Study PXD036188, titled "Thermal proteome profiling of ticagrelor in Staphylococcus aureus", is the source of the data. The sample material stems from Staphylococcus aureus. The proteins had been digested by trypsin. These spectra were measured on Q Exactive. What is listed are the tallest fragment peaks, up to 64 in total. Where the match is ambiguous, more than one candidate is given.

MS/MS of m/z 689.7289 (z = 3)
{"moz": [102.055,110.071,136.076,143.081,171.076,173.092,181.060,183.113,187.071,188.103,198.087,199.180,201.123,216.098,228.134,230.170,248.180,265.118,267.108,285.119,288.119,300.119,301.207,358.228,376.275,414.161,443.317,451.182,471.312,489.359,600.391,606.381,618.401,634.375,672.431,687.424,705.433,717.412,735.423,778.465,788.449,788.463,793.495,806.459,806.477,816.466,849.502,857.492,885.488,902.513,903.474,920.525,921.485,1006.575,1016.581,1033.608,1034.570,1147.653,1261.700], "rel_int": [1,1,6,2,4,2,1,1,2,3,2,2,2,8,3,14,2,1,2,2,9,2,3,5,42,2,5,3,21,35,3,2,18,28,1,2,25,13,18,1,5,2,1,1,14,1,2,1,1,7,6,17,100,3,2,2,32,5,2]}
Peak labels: y1+ (376.28) | y2+ (489.36) | y3+ (618.40) | y4+ (705.43) | y5+ (806.48) | y6+ (920.53) | y7+ (1033.61) | b1+ (301.21) | b2+ (358.23) | b3+ (471.31) | b4+ (634.38) | b5+ (735.42) | b6+ (806.46) | b7+ (921.49) | b8+ (1034.57) | b9+ (1147.65) | b10+ (1261.70) | y3-H2O+ (600.39) | y4-H2O+ (687.42) | y5-H2O+ (788.46) | y6-H2O+ (902.51) | b6-H2O+ (788.45) | b7-H2O+ (903.47) | a3+ (443.32) | a4+ (606.38) | a6+ (778.47) | a8+ (1006.58) | int. TA (173.09) | int. AD (187.07) | int. NT-CO (188.10) | int. NT-H2O (198.09) | int. NT (216.10) | int. IN (228.13) | int. YT (265.12) | int. TAD (288.12) | int. YTAD (451.18) | E immonium (102.06) | Y immonium (136.08) | tag ion (230.17)
Candidate sequences: {"[TMT6plex]-AGIYTADLINTSEIK[TMT6plex]": 0.99}
Chemical formula: C87[13C]8H157N19[15N]2O29
Backbone bonds with an ion: 14 of 14
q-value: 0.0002
Precursor neutral mass: 2066.165 Da
Stretches of unproven order: none